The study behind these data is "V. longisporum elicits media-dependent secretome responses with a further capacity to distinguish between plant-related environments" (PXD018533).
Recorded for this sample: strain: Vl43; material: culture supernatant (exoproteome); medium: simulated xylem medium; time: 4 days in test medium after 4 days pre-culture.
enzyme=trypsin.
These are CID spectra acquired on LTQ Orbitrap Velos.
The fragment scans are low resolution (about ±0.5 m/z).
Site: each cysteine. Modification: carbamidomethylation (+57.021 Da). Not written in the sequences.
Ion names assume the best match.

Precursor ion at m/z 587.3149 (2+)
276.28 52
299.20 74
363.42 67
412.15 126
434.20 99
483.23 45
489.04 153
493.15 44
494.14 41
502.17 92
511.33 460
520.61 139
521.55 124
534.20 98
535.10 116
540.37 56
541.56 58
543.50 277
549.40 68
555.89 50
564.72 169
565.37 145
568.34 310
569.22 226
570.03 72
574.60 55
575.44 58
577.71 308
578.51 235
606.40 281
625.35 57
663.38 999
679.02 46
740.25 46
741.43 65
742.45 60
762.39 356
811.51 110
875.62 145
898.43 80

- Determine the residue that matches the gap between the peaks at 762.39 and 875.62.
  The two peaks differ by 113.23; this matches leucine or isoleucine (L/I), residue mass 113.08.

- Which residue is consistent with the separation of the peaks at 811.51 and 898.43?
  Observed difference: 86.92. Matching residue: serine (S). Residue mass: 87.03.

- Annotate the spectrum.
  {"y2 +TR": 276.28, "y3 +S": 363.42, "y4 +A": 434.20, "y5 +D": 549.40, "y6 +G": 606.40, "y7 +G": 663.38, "y8 +V": 762.39, "y9 +I": 875.62, "y10++ +Q": 502.17, "b3 +GLQ": 299.20, "b4 +I": 412.15, "b5 +V": 511.33, "b6 +G": 568.34, "b7 +G": 625.35, "b8 +D": 740.25, "b9 +A": 811.51, "b10 +S": 898.43, "a5": 483.23, "a6": 540.37}

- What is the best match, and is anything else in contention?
  GLQIVGGDASTR
Match probability: 0.99
Other possibilities: none found

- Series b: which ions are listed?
  b3, b4, b5, b6, b7, b8, b9 and b10.